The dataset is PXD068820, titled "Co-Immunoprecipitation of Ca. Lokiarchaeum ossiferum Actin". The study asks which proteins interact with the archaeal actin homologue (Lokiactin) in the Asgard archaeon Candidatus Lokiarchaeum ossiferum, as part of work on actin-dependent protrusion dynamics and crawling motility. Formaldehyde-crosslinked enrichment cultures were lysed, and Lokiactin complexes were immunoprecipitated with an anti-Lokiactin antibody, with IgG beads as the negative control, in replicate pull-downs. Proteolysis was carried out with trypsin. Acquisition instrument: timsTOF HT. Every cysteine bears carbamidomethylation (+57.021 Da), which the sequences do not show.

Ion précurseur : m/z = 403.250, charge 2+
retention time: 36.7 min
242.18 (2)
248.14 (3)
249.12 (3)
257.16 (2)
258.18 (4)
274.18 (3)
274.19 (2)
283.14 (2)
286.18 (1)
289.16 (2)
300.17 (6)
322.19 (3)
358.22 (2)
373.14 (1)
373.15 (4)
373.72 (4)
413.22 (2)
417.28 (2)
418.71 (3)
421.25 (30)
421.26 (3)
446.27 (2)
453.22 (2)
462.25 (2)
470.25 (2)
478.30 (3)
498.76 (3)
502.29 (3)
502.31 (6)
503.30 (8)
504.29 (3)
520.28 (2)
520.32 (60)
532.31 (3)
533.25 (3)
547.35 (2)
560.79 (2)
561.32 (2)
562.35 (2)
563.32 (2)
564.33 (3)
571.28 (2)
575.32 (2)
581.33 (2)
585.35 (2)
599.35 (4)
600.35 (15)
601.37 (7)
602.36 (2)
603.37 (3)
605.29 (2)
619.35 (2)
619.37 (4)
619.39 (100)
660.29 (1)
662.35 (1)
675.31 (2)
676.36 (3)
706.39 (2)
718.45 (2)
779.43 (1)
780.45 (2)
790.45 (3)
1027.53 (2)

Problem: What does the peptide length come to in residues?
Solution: A total of 7 residues.

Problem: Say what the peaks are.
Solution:
274.19 y2 +VR
421.25 y3 +F
520.32 y4 +V
619.39 y5 +V
286.18 b3 +SVV
532.31 b5 +VF
257.16 y2-NH3
503.30 y4-NH3
602.36 y5-NH3

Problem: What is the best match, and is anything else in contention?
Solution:
#1 SVVVFVR - 99%